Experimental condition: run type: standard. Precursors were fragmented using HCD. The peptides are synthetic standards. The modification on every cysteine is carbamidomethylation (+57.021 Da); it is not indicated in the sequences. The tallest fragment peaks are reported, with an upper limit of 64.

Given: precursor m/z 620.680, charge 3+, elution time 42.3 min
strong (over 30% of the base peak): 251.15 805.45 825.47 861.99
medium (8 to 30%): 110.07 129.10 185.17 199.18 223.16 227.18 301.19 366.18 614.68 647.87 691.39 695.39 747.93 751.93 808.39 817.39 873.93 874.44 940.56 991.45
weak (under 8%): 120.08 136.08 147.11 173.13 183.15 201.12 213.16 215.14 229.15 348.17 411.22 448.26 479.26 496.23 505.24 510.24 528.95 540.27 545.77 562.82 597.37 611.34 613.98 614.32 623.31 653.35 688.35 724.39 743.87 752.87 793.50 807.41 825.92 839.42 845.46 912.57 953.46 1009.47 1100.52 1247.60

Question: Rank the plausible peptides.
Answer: HLDISGIPSNVRWLPR
Probability correct: 99%

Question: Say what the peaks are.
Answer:
110.07,imm(H)
173.13,IS-28 internal
201.12,IS internal
223.16,a_2
251.15,b_2
348.17,b_3-18
366.18,b_3
479.26,b_4
562.82,y_9^2+
614.68,precursor-18^3+
623.31,b_6
647.87,y_11^2+
691.39,y_12^2+
747.93,y_13^2+
805.45,y_14^2+
861.99,y_15^2+